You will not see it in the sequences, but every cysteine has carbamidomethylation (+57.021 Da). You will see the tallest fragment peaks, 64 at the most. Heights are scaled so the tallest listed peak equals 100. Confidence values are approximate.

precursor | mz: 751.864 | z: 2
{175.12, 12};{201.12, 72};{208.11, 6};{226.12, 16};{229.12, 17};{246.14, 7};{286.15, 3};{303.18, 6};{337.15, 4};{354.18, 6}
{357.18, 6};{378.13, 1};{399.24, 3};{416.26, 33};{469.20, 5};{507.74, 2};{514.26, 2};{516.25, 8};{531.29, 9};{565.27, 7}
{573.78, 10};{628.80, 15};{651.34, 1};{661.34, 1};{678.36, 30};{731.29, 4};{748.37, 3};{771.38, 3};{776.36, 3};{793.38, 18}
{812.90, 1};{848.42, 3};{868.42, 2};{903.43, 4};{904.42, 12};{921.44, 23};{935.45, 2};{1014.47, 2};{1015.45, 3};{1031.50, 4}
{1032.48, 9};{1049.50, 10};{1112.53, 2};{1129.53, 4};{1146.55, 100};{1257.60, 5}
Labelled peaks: {"175.12": "y1", "201.12": "a2", "226.12": "int QP", "229.12": "b2", "286.15": "y2-NH3", "303.18": "y2", "354.18": "int QPQ", "357.18": "b3", "378.13": "int DFD", "399.24": "y3-NH3", "416.26": "y3", "469.20": "int PQQD", "514.26": "y4-NH3", "516.25": "y8-H2O++", "531.29": "y4", "573.78": "y9++", "628.80": "y10-H2O++", "678.36": "y5", "731.29": "int PQQDFD", "776.36": "y6-NH3", "793.38": "y6", "903.43": "y7-H2O", "904.42": "y7-NH3", "921.44": "y7", "1032.48": "y8-NH3", "1049.50": "y8", "1129.53": "y9-NH3", "1146.55": "y9", "1257.60": "y10-NH3"}
Best hit: DIQPQQDFDLQR 99%
Modified residues: none
Monoisotopic mass: 1501.7161 Da
Matched intensity: 89%
Cleavages seen: 10 of 11
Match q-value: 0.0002
Organism: Salmo salar
Precursor neutral mass: 1501.713 Da
Peptide ends: one end was not made by the enzyme

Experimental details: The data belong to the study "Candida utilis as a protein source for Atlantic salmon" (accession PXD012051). The sample was prepared from Salmo salar. The sample: material: blood plasma. Digestion: trypsin. Instrument | Q Exactive.